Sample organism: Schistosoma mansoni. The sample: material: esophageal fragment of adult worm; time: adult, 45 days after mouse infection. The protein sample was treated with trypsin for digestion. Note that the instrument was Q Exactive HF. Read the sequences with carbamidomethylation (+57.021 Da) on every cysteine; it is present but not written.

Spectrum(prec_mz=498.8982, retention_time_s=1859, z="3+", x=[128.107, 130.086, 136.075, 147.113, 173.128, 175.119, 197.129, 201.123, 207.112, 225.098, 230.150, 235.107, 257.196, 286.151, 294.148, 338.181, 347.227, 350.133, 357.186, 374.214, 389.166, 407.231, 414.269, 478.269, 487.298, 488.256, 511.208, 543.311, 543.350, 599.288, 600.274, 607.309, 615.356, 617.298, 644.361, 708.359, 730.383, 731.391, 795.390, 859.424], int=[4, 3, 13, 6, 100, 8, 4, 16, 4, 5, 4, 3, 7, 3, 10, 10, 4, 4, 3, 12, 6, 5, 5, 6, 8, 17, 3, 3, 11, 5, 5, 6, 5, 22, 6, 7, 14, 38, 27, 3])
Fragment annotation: 175.119 y(1), 374.214 y(3), 488.256 y(4), 617.298 y(5), 730.383 y(6), 859.424 y(7), 235.107 b(2), 350.133 b(3), 286.151 y(2)-NH3, 357.186 y(3)-NH3, 599.288 y(5)-H2O, 600.274 y(5)-NH3, 207.112 a(2), 136.075 immonium Y
Sequences that fit:
1. YADSQAELENAQR, 99%
Elemental formula: C61H95N19O25
Calculated monoisotopic mass: 1493.6746 Da
Intensity explained: 27%
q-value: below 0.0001
Measured neutral mass: 1493.673 Da
Residues the ladder does not order: Y1-A2, S4-A6, A11-Q12
Probably mixed in: SLSTEALM(+15.99)K, charge 2, m/z 498.26; its peaks: 147.113 y(1), 201.123 b(2), 294.148 y(2), 407.231 y(3), 478.269 y(4), 607.309 y(5), 708.359 y(6), 795.390 y(7)